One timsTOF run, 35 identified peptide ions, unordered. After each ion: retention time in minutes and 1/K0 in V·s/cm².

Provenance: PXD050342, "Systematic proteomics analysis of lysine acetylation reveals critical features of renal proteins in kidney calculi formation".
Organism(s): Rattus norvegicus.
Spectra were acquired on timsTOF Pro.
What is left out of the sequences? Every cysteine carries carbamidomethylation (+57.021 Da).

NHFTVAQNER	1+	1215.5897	9.3	1.362
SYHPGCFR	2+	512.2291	11.1	0.859
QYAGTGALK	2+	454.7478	12.3	0.827
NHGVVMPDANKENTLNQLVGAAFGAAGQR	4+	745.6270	72.1	1.043
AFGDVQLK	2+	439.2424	31.9	0.826
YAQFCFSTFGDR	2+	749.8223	60.3	1.038
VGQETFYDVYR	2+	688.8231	44.4	0.989
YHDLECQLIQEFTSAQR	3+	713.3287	74.3	0.961
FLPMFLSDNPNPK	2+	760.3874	72.4	1.075
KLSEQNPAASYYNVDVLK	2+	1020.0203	48.6	1.213
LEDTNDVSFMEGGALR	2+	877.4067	55.9	1.109
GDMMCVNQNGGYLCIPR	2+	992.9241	59.3	1.176
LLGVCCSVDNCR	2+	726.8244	33.0	1.019
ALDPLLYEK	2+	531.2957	48.3	0.897
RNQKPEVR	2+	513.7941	4.8	0.864
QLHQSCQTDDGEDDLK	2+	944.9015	9.5	1.121
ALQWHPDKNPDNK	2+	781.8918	14.0	1.079
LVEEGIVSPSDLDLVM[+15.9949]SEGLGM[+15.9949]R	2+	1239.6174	78.7	1.323
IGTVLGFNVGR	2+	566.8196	58.7	0.885
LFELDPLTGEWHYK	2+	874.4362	75.5	1.126
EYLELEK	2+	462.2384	30.3	0.852
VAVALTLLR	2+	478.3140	63.8	0.843
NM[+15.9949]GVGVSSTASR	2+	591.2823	9.0	0.918
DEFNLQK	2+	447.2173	23.5	0.803
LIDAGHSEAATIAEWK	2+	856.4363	44.9	1.123
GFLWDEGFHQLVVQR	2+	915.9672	74.7	1.184
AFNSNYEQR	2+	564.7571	12.2	0.904
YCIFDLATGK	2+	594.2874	65.3	0.913
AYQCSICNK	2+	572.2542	10.3	0.898
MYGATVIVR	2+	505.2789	35.9	0.870
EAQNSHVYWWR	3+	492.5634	38.3	0.838
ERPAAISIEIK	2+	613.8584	35.4	0.954
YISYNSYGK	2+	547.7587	20.9	0.899
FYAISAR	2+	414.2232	29.1	0.831
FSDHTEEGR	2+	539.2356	6.6	0.876